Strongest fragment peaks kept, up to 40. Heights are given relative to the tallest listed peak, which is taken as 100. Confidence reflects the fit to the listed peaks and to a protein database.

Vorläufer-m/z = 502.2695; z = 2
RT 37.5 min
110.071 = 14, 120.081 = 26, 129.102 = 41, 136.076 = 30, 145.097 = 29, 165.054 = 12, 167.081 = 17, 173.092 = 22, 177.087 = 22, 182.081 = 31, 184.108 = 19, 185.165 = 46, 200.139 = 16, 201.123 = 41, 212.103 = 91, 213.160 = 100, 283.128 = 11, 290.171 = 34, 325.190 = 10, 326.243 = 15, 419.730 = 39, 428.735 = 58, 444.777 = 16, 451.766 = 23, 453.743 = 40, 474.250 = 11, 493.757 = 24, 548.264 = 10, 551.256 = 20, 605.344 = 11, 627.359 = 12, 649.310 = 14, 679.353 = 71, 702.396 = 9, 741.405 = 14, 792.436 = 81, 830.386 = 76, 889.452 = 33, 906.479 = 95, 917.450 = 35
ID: PNIKRNDF
Match confidence: 0.99
Modified residues: none
Calculated mass: 1002.5247 Da
Error: -0.2 ppm
Cleavages seen: 5 of 7
Order not shown by the fragments: R5-D7
Labelled peaks: 120.081 Imm-F; 184.108 a2; 212.103 b2; 325.190 b3; 419.730 b7++; 453.743 y7++; 493.757 precursor-NH3++; 551.256 y4; 679.353 y5; 792.436 y6; 889.452 y7-NH3; 906.479 y7

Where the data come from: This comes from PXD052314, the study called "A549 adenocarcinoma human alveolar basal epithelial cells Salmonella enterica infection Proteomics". The study's record names Escherichia coli and Homo sapiens. Conditions of this sample: strain: A549; material: cells. Which protease was used? None; the peptides were measured undigested. Fragmentation: HCD; instrument: Orbitrap Exploris 480.